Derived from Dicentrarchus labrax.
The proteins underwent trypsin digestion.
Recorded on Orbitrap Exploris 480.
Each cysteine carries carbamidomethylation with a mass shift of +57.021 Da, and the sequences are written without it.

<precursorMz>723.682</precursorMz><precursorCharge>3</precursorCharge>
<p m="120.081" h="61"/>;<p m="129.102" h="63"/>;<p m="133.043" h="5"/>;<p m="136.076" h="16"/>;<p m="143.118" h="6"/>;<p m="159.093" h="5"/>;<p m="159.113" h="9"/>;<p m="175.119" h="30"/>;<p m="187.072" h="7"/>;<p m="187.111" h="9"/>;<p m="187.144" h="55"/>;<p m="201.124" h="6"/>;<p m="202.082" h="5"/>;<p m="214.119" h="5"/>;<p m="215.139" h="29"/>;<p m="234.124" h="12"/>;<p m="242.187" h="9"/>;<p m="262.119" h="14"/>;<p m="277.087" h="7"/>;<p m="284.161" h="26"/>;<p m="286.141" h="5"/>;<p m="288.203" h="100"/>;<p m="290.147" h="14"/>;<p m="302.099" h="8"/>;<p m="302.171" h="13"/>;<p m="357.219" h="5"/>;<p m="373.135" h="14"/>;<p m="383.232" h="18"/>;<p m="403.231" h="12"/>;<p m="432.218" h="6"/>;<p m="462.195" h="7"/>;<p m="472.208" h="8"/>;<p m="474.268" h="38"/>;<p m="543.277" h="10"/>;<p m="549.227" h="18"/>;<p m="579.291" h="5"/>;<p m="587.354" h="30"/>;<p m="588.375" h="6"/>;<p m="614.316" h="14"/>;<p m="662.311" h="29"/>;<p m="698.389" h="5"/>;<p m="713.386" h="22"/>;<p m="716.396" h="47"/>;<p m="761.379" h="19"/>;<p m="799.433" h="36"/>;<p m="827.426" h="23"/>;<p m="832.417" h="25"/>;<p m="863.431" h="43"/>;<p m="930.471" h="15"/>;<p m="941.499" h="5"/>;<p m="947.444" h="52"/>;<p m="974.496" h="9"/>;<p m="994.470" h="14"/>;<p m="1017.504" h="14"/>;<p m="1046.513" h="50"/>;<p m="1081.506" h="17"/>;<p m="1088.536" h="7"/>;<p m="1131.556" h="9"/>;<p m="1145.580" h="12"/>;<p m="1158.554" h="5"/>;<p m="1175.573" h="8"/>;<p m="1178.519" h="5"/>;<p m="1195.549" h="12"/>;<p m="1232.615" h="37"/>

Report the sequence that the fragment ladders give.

Charge 3+ and m/z 723.682 put the neutral mass of the precursor at 2168.024 Da.

y ladder, read from the C-terminal end, beginning with water plus a proton (19.018):
y1 175.119: +156.101 = R
y2 288.203: +113.084 = L/I
y3 403.231: +115.028 = D
y4 474.268: +71.037 = A
y5 587.354: +113.086 = L/I
y6 716.396: +129.042 = E
y7 863.431: +147.035 = M(+15.99)
y8 994.470: +131.039 = M
y9 1081.506: +87.036 = S
y10 1195.549: +114.043 = N
Delta (MH+ - last y): 973.48 = a stretch that the mass alone does not identify

We read the b series from the N-terminus, starting from a proton (1.007):
b2 242.187: +241.180 = possibly K + L/I
b(n) 543.277: +301.090 = possibly D + W
b(n) 614.316: +71.039 = A
b(n) 713.386: +99.070 = V
b(n) 827.426: +114.040 = N
b(n) 974.496: +147.070 = F
b(n) 1088.536: +114.040 = N
b(n) 1175.573: +87.037 = S

These singly charged ions give only part of the sequence: (241.180 Da)(301.090 Da)AVNFNSMM[+15.9949]ELADLR. Each L may be isoleucine.

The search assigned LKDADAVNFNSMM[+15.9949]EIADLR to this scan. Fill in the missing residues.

241.180 Da is LK, whose residues add up to 241.179.
301.090 Da is DAD, whose residues add up to 301.091.
Its calculated mass is 2168.024 Da, and the precursor gives 2168.024.

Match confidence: 99%
Assigned peaks: 120.081 is immonium F | 175.119 is y1 | 187.072 is internal-DA | 202.082 is internal-NS | 214.119 is internal-VN | 234.124 is internal-NF-CO | 242.187 is b2 | 262.119 is internal-NF | 277.087 is internal-M[+15.9949]E | 286.141 is internal-DAV | 288.203 is y2 | 302.099 is internal-DAD | 373.135 is internal-DADA | 403.231 is y3 | 432.218 is y7^2 | 474.268 is y4 | 543.277 is b5 | 587.354 is y5 | 614.316 is b6 | 698.389 is y6-H2O | 713.386 is b7 | 716.396 is y6 | 799.433 is a8 | 827.426 is b8 | 863.431 is y7 | 930.471 is y8-CH4SO | 974.496 is b9 | 994.470 is y8 | 1017.504 is y9-CH4SO | 1081.506 is y9 | 1088.536 is b10 | 1131.556 is y10-CH4SO | 1158.554 is b11-NH3 | 1175.573 is b11 | 1178.519 is y10-NH3 | 1195.549 is y10
Likely interfering peptide: TLSVVDAVISGDDR/2 at m/z 723.88, with 215.139 is b2 | 290.147 is y2 | 302.171 is b3 | 462.195 is y4 | 549.227 is y5 | 662.311 is y6 | 761.379 is y7 | 832.417 is y8 | 947.444 is y9 | 1046.513 is y10 | 1145.580 is y11 | 1232.615 is y12